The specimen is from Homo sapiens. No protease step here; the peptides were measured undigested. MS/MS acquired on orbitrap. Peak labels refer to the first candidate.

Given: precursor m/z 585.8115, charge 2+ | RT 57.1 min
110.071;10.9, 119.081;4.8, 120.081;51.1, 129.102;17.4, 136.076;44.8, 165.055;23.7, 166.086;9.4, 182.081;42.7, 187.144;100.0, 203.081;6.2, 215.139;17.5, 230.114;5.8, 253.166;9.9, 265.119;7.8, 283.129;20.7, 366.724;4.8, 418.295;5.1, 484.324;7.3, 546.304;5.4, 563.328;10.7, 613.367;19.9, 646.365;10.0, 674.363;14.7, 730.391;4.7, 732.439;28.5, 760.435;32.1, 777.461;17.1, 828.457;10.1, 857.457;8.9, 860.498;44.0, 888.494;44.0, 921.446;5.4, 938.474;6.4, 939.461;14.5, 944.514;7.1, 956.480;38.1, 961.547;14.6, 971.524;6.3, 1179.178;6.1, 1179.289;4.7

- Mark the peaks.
  F immonium 120.081, Y immonium 136.076, y1 182.081, a2 187.144, b2 215.139, int QT 230.114, y2-18 265.119, y2 283.129, b4 484.324, int LREF 546.304, b5 613.367, a6 732.439, b6 760.435, a7 860.498, b7 888.494, y7-18 938.474, y7-17 939.461, y7 956.480, b8-18 971.524

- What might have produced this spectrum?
  TLLREFQTY
Match confidence: confident, 99%

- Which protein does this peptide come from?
  AP-3 complex subunit beta-1 (AP3B1, O00203), residues 404 to 412.